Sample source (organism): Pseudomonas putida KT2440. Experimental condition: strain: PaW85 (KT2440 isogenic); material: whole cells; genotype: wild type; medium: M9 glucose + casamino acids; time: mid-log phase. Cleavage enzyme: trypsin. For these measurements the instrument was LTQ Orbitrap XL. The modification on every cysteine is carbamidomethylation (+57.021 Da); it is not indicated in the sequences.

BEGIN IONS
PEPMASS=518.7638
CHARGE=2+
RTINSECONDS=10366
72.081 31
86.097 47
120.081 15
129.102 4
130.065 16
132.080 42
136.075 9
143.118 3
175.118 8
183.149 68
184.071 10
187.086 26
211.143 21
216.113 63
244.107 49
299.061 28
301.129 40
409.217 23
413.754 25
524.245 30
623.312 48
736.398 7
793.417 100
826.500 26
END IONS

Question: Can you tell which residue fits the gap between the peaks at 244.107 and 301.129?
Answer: The observed gap, 57.022, agrees with the residue mass of glycine (G), 57.021.

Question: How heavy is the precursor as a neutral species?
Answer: Mass (neutral) 1035.513 Da, computed as (m/z − 1.00728) × 2.

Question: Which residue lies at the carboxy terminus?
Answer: Arginine (R).

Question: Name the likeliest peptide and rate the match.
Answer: GWGLVDSFR (prob. 0.99)

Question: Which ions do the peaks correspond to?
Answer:
175.118: y1
409.217: y3
524.245: y4
623.312: y5
736.398: y6
793.417: y7
244.107: b2
301.129: b3
216.113: a2
72.081: immonium V
86.097: immonium L/I
120.081: immonium F

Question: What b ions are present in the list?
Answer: b2 and b3.

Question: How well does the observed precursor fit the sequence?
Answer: Calculation gives m/z 518.7642, hence an error of -0.7 ppm.

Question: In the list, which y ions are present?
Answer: y1, y3, y4, y5, y6 and y7.